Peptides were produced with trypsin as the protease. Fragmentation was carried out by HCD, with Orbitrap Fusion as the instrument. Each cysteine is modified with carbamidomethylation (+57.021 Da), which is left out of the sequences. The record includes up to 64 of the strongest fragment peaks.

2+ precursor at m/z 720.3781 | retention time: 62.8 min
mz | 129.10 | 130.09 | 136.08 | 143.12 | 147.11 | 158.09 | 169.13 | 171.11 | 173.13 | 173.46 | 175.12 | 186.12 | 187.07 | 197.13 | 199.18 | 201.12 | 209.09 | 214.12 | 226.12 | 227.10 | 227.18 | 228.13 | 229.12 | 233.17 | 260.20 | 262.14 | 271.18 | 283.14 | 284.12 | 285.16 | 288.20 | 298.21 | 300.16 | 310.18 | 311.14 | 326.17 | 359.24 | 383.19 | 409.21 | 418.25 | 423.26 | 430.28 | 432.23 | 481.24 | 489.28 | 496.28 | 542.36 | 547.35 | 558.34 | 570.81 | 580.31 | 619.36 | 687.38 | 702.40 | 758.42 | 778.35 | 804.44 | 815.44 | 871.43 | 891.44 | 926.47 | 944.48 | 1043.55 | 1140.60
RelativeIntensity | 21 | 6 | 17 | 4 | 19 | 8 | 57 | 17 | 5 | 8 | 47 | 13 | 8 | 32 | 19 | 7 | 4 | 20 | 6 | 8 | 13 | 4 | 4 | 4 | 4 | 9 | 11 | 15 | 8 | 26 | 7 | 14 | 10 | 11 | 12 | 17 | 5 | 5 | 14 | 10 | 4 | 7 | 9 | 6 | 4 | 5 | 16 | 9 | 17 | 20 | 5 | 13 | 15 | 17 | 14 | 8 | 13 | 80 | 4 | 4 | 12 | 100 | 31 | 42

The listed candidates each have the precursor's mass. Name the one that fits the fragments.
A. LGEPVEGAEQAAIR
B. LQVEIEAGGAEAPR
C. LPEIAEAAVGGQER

The answer is A, LGEPVEGAEQAAIR.

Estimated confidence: high, 99%
Annotation: 143.12 [a_2] | 158.09 [y_1-17] | 169.13 [int(PV-28)] | 171.11 [b_2] | 175.12 [y_1] | 187.07 [int(GE)] | 197.13 [int(PV)] | 201.12 [int(VE-28)] | 209.09 [int(EP-18)] | 227.10 [int(EP)] | 229.12 [int(VE)] | 271.18 [y_2-17] | 284.12 [int(GEP)] | 288.20 [y_2] | 300.16 [b_3] | 326.17 [int(EPV)] | 359.24 [y_3] | 383.19 [int(GEPV)] | 430.28 [y_4] | 496.28 [b_5] | 558.34 [y_5] | 570.81 [y_11^2] | 687.38 [y_6] | 758.42 [y_7] | 815.44 [y_8] | 926.47 [y_9-18] | 944.48 [y_9] | 1043.55 [y_10] | 1140.60 [y_11]